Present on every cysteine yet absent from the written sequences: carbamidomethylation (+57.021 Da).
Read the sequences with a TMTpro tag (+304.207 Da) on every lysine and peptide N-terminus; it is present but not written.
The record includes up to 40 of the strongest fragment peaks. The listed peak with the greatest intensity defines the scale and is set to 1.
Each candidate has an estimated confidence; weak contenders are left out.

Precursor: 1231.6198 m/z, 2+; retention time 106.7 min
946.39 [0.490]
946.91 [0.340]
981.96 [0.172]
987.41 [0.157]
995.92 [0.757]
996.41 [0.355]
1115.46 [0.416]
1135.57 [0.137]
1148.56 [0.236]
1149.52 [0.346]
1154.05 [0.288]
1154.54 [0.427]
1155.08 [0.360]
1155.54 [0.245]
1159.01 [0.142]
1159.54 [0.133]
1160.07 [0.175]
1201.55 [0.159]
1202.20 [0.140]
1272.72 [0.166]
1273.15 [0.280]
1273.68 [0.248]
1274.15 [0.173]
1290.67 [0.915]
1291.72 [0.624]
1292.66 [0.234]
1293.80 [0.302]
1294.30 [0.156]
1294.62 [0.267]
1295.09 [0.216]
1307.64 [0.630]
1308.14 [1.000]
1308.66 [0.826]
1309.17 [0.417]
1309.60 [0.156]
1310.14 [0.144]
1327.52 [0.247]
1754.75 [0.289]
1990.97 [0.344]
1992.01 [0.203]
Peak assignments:
1135.57	y11+
987.41	b5+
1115.46	b7+
1327.52	b9+
1754.75	b14+
946.39	b15++
1990.97	b16+
995.92	b16++
1992.01	b16+ isotope
Candidate peptides: {"YLNEYGAPDAGGLEHVPLGW": "80%", "other": "20%"}
Precursor neutral mass: 2461.225 Da

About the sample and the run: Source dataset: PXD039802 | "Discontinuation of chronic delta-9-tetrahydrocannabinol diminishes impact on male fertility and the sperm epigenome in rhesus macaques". The sample was obtained from Macaca mulatta. The sample: run type: fraction series; material: seminal fluid; mixed conditions: pre-THC, moderate THC, heavy THC and post-discontinuation samples plus pooled reference. Digestion was done with trypsin. Spectrometer: Orbitrap Fusion. The fragment scans are low resolution (about ±0.5 m/z).